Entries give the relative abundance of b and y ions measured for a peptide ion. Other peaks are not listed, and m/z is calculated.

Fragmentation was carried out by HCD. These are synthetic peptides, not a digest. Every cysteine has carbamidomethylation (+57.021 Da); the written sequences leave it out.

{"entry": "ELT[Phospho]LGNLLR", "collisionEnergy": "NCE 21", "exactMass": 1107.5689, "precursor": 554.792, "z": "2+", "msms": [[175.119, 11, "y1"], [243.134, 10, "b2"], [288.203, 12, "y2"], [401.287, 10, "y3"], [424.148, 5, "b3"], [433.728, 1, "y7 2+"], [490.270, 4, "y8 2+"], [515.330, 11, "y4"], [572.352, 100, "y5"], [685.436, 16, "y6"], [866.450, 19, "y7"]]}

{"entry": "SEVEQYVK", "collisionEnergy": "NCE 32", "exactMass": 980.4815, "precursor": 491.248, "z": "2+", "msms": [[147.113, 19, "y1"], [217.082, 94, "b2"], [246.181, 15, "y2"], [316.150, 6, "b3"], [409.245, 26, "y3"], [537.303, 22, "y4"], [666.346, 58, "y5"], [765.414, 100, "y6"], [894.457, 3, "y7"]]}

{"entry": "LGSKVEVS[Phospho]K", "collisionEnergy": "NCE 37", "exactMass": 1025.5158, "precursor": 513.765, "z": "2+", "msms": [[147.113, 26, "y1"], [171.113, 100, "b2"], [258.145, 17, "b3"], [357.213, 6, "b7 2+"], [386.240, 25, "b4"], [485.308, 53, "b5"], [614.351, 73, "b6"], [713.419, 26, "b7"], [913.439, 4, "y8"]]}

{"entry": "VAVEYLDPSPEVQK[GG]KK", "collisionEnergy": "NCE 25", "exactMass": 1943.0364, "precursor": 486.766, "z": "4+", "msms": [[147.113, 2, "y1"], [171.113, 6, "b2"], [270.181, 3, "b3"], [385.556, 36, "y9 3+"], [399.224, 10, "b4"], [423.898, 7, "y10 3+"], [485.788, 41, "y7 2+"], [517.346, 1, "y3"], [529.304, 14, "y8 2+"], [562.287, 25, "b5"], [577.830, 100, "y9 2+"], [635.344, 31, "y10 2+"], [645.404, 1, "y4"], [675.371, 6, "b6"], [691.886, 3, "y11 2+"], [744.473, 2, "y5"], [773.417, 3, "y12 2+"], [790.398, 3, "b7"], [837.938, 1, "y13 2+"], [970.568, 4, "y7"]]}

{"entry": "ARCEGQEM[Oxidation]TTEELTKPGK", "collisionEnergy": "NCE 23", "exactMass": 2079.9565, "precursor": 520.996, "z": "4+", "msms": [[228.146, 6, "b2"], [259.113, 6, "b4 2+"], [287.624, 12, "b5 2+"], [301.187, 15, "y3"], [322.211, 3, "y6 2+"], [351.653, 35, "b6 2+"], [386.732, 6, "y7 2+"], [388.176, 6, "b3"], [416.174, 35, "b7 2+"], [417.548, 18, "y11 3+"], [429.282, 3, "y4"], [451.253, 9, "y8 2+"], [460.562, 26, "y12 3+"], [489.692, 26, "b8 2+"], [501.777, 41, "y9 2+"], [503.248, 15, "y13 3+"], [522.256, 6, "y14 3+"], [530.330, 12, "y5"], [540.216, 6, "b9 2+"], [552.301, 100, "y10 2+"], [574.240, 26, "b5"], [618.613, 3, "y16 3+"], [625.818, 94, "y11 2+"], [643.414, 6, "y6"], [690.340, 76, "y12 2+"], [702.299, 47, "b6"], [754.369, 6, "y13 2+"], [772.456, 6, "y7"], [831.341, 12, "b7"], [901.499, 3, "y8"]]}

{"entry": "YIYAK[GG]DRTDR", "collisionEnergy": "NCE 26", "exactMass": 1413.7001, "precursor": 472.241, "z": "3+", "msms": [[175.119, 1, "y1"], [277.155, 6, "b2"], [452.733, 2, "y6 2+"], [488.252, 8, "y7 2+"], [569.784, 100, "y8 2+"], [626.326, 11, "y9 2+"]]}

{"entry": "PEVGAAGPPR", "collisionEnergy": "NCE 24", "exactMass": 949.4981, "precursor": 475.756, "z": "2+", "msms": [[175.119, 1, "y1"], [227.103, 91, "b2"], [326.171, 34, "b3"], [362.709, 2, "y8 2+"], [369.224, 11, "y3"], [383.193, 5, "b4"], [426.246, 33, "y4"], [454.230, 11, "b5"], [497.283, 33, "y5"], [525.267, 12, "b6"], [568.320, 14, "y6"], [582.288, 4, "b7"], [625.342, 81, "y7"], [724.410, 100, "y8"], [853.453, 24, "y9"]]}

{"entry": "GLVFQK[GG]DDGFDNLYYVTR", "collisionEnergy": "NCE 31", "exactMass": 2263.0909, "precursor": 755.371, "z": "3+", "msms": [[171.113, 28, "b2"], [175.119, 9, "y1"], [270.181, 31, "b3"], [276.167, 15, "y2"], [351.184, 1, "y5 2+"], [375.235, 22, "y3"], [417.250, 4, "b4"], [538.298, 66, "y4"], [545.308, 2, "b5"], [668.812, 2, "b11 2+"], [701.362, 100, "y5"], [725.833, 1, "b12 2+"], [782.376, 3, "b13 2+"], [787.446, 3, "b6"], [814.446, 18, "y6"], [860.402, 13, "y13 2+"], [924.432, 4, "y14 2+"], [928.489, 16, "y7"], [997.966, 12, "y15 2+"], [1017.500, 1, "b8"], [1043.516, 16, "y8"], [1047.500, 2, "y16 2+"], [1074.521, 2, "b9"], [1190.584, 3, "y9"], [1221.590, 1, "b10"], [1247.605, 7, "y10"], [1336.617, 1, "b11"], [1362.632, 5, "y11"], [1450.660, 2, "b12"], [1477.659, 7, "y12"], [1719.797, 2, "y13"]]}

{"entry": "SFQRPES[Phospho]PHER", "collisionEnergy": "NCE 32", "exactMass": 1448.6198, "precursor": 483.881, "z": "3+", "msms": [[175.119, 98, "y1"], [221.114, 18, "y3 2+"], [235.108, 53, "b2"], [260.137, 9, "b4 2+"], [269.640, 100, "y4 2+"], [304.162, 77, "y2"], [373.185, 23, "b6 2+"], [441.220, 96, "y3"], [466.187, 13, "y7 2+"], [519.267, 31, "b4"], [538.273, 91, "y4"], [544.238, 24, "y8 2+"], [608.267, 27, "y9 2+"], [681.801, 12, "y10 2+"], [745.363, 19, "b6"], [931.367, 10, "y7"]]}

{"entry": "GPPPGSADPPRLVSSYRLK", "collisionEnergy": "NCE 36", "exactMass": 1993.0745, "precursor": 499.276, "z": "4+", "msms": [[136.074, 1, "Imm-Y"], [147.113, 1, "y1"], [155.081, 26, "b2"], [252.134, 3, "b3"], [439.266, 5, "y11 3+"], [561.343, 2, "y9 2+"], [581.656, 5, "y16 3+"], [609.870, 9, "y10 2+"], [614.007, 5, "y17 3+"], [658.396, 100, "y11 2+"], [666.393, 1, "y5"], [751.428, 1, "y13 2+"], [753.425, 2, "y6"], [794.944, 4, "y14 2+"], [823.455, 10, "y15 2+"], [852.494, 1, "y7"], [871.981, 7, "y16 2+"], [965.578, 1, "y8"]]}

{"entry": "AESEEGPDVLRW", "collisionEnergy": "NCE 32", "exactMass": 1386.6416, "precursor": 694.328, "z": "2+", "msms": [[201.087, 40, "b2"], [205.097, 3, "y1"], [288.119, 13, "b3"], [361.198, 16, "y2"], [393.219, 7, "y6 2+"], [417.162, 6, "b4"], [421.730, 2, "y7 2+"], [474.282, 21, "y3"], [486.251, 1, "y8 2+"], [546.204, 2, "b5"], [573.351, 21, "y4"], [603.226, 1, "b6"], [688.378, 6, "y5"], [785.430, 47, "y6"], [842.452, 100, "y7"], [971.495, 46, "y8"], [1100.537, 12, "y9"], [1183.559, 2, "b11"], [1187.569, 31, "y10"]]}

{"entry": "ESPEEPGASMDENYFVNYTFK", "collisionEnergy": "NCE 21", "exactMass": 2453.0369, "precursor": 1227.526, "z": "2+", "msms": [[395.229, 9, "y3"], [443.177, 7, "b4"], [572.220, 30, "b5"], [672.335, 19, "y5"], [771.404, 7, "y6"], [797.331, 12, "b8"], [884.363, 4, "b9"], [918.472, 8, "y7"], [941.919, 100, "y16 2+"], [1006.441, 9, "y17 2+"], [1015.404, 3, "b10"], [1081.535, 6, "y8"], [1119.488, 96, "y19 2+"], [1195.578, 4, "y9"], [1324.621, 4, "y10"], [1439.648, 6, "y11"], [1657.720, 14, "y13"], [1882.832, 40, "y16"]]}

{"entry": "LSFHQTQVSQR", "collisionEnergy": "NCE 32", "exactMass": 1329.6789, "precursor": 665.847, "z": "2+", "msms": [[175.119, 18, "y1"], [201.123, 7, "b2"], [303.178, 3, "y2"], [390.210, 20, "y3"], [485.251, 19, "b4"], [489.278, 13, "y4"], [492.254, 69, "y8 2+"], [565.789, 22, "y9 2+"], [609.305, 25, "y10 2+"], [613.309, 14, "b5"], [617.337, 18, "y5"], [714.357, 3, "b6"], [718.384, 72, "y6"], [842.416, 6, "b7"], [846.443, 100, "y7"], [941.484, 5, "b8"], [983.502, 27, "y8"], [1130.570, 7, "y9"], [1156.575, 3, "b10"], [1217.602, 3, "y10"]]}

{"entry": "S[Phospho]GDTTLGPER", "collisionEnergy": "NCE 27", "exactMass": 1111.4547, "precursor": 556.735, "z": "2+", "msms": [[175.119, 5, "y1"], [225.027, 6, "b2"], [340.054, 8, "b3"], [387.211, 4, "y7 2+"], [401.214, 19, "y3"], [441.102, 6, "b4"], [458.236, 100, "y4"], [542.149, 3, "b5"], [571.320, 57, "y5"], [672.367, 40, "y6"], [773.415, 65, "y7"], [888.442, 4, "y8"], [945.464, 1, "y9"]]}